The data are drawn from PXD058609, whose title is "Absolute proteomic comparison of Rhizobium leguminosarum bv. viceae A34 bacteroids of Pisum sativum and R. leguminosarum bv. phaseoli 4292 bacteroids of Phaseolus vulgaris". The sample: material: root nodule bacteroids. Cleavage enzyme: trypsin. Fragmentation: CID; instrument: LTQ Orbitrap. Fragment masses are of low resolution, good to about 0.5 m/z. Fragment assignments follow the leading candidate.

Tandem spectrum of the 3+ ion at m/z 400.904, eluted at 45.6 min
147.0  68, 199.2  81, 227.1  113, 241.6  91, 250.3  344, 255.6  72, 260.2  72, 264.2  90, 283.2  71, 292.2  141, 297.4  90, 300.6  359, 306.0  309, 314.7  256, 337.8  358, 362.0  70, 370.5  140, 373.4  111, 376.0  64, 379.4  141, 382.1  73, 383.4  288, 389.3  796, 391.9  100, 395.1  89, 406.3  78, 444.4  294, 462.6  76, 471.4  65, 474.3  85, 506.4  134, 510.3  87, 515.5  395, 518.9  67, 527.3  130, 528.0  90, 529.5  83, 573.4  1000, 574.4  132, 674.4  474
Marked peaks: 147.0 [y1+], 260.2 [y2+], 264.2 [b5++], 283.2 [b3-NH3+], 314.7 [b6++], 337.8 [y6++], 370.5 [b7-H2O++], 373.4 [y3+], 379.4 [b7++], 382.1 [y10+++], 395.1 [p-H2O+++], 444.4 [y4+], 471.4 [b9++], 506.4 [y9-H2O++], 510.3 [b5-NH3+], 515.5 [y9++], 518.9 [b10-H2O++], 527.3 [b5+], 528.0 [b10++], 573.4 [y5+], 574.4 [y5+ iso1], 674.4 [y6+]
Assignment: GNKQVTEALLK [almost certain]
Modified residues: none | Formula: C52H93N15O17 | Monoisotopic mass: 1199.6874 Da | Matched intensity: 57% | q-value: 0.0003 | Protein's organism: Rhizobium leguminosarum | Stretches of unproven order: K3-V5